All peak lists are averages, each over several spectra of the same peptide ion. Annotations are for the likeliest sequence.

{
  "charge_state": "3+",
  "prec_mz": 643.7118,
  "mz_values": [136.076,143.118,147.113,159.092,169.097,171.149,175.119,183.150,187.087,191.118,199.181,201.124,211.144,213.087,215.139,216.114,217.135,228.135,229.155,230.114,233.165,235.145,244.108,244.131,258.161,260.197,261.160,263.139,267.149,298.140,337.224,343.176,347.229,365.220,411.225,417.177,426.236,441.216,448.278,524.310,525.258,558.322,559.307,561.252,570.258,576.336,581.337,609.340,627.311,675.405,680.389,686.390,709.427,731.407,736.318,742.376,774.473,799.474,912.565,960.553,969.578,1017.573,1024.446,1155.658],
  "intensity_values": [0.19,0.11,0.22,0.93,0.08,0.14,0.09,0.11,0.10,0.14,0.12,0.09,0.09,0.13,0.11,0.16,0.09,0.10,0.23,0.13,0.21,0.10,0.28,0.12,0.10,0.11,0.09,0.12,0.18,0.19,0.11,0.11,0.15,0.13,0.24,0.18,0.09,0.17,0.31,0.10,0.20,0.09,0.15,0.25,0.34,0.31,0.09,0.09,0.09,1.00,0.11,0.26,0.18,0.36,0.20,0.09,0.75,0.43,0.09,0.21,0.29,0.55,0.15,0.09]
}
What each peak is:
ion	m/z
y1	147.113
y2	260.197
y3	347.229
y4	448.278
y5	576.336
y6	675.405
y7	774.473
y8	960.553
y9	1017.573
b2	261.160
b6	686.390
b7	799.474
b8	912.565
b9	969.578
b10	1155.658
y5-H2O	558.322
y5-NH3	559.307
b4-NH3++	235.145
a2	233.165
int. PA	169.097
int. SL	201.124
int. GW-CO	216.114
int. VQ	228.135
int. QT	230.114
int. GW	244.108
int. PAE	298.140
int. GWV	343.176
int. PAEL	411.225
int. KPAE	426.236
int. PAELL	524.310
int. PAELLG	581.337
imm W	159.092
Interpretation: FIKPAELLGWVVQTSLK (firm)
PTMs: none; Formula: C93H149N21O23; Monoisotopic mass: 1928.1135 Da; Intensity explained: 63%; Backbone bonds with an ion: 12 of 16; Residues the ladder does not order: F1-I2, K3-E6

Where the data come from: The sample analysed here came from Escherichia coli. Fragmentation method: HCD.